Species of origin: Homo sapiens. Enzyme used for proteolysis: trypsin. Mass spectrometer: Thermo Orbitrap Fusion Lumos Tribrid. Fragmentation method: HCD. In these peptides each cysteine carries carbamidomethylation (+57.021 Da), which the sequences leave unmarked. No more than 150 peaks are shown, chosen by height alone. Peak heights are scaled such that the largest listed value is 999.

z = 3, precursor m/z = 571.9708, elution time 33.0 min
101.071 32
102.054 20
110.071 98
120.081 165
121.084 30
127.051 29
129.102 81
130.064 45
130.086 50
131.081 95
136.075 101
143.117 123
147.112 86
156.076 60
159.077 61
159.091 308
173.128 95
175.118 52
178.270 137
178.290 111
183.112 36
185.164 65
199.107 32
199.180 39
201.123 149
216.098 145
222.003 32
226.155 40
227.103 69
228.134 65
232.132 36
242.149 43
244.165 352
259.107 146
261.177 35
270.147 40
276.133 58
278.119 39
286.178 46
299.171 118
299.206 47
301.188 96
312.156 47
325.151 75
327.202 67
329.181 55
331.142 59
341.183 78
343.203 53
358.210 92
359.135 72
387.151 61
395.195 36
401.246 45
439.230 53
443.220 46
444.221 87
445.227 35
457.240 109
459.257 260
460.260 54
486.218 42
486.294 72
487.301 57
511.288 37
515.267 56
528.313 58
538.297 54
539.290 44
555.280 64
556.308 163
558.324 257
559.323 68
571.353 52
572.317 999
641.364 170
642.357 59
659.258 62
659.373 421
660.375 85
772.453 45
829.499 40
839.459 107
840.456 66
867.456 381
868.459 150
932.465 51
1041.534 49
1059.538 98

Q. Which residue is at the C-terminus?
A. Lysine [K].

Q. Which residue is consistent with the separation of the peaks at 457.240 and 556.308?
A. The gap is 99.068, which matches valine (V), residue mass 99.068.

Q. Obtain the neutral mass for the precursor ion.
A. From (m/z − 1.00728) × 3 we get 1712.891 Da.

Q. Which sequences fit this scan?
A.
#1 SAGIQVVGDDLTVTNPK [99%]

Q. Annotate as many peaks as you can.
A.
101.071  immonium Q
129.102  y1-H2O
130.086  y1-NH3
131.081  a2
147.112  y1
159.077  b2
216.098  b3
226.155  y2-H2O
242.149  int. AGI
244.165  y2
299.171  int. GIQ
301.188  a4
327.202  int. QVV
329.181  b4
341.183  y3-NH3
358.210  y3
387.151  int. VGDD
439.230  b5-H2O
457.240  b5
459.257  y4
460.260  y4 isotope
528.313  a6
538.297  b6-H2O
556.308  b6
558.324  y5
559.323  y5 isotope
641.364  y6-H2O
659.373  y6
660.375  y6 isotope
772.453  y7
1059.538  y10

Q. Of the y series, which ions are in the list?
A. y1, y2, y3, y4, y5, y6, y7 and y10.